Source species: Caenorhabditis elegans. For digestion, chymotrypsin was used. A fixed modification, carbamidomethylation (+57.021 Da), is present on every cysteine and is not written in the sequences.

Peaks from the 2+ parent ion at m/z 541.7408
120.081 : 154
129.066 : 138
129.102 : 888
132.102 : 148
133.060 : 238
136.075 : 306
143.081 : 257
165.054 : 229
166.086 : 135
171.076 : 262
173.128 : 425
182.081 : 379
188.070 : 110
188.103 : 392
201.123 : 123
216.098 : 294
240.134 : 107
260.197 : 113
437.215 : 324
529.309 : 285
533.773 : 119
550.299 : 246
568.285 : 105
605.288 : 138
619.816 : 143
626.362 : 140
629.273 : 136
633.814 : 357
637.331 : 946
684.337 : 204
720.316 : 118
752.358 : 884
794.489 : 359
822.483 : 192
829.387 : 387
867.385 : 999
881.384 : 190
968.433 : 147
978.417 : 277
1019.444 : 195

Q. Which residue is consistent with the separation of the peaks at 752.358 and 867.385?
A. Gap: 115.027 | Match: aspartate (D) | Residue mass: 115.027

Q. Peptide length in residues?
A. A total of 9 residues.

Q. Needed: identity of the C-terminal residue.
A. Phenylalanine (F).

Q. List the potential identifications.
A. NTDDSIRDF
Assignment confidence: 0.99
Competing matches: nothing close

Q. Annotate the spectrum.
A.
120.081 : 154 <Imm-F>
129.066 : 138 <none>
129.102 : 888 <none>
132.102 : 148 <none>
133.060 : 238 <none>
136.075 : 306 <none>
143.081 : 257 <none>
165.054 : 229 <none>
166.086 : 135 <y1>
171.076 : 262 <none>
173.128 : 425 <none>
182.081 : 379 <none>
188.070 : 110 <none>
188.103 : 392 <a2>
201.123 : 123 <none>
216.098 : 294 <b2>
240.134 : 107 <none>
260.197 : 113 <none>
437.215 : 324 <y3>
529.309 : 285 <none>
533.773 : 119 <none>
550.299 : 246 <y4>
568.285 : 105 <none>
605.288 : 138 <none>
619.816 : 143 <none>
626.362 : 140 <none>
629.273 : 136 <none>
633.814 : 357 <none>
637.331 : 946 <y5>
684.337 : 204 <none>
720.316 : 118 <none>
752.358 : 884 <y6>
794.489 : 359 <none>
822.483 : 192 <none>
829.387 : 387 <none>
867.385 : 999 <y7>
881.384 : 190 <none>
968.433 : 147 <y8>
978.417 : 277 <none>
1019.444 : 195 <none>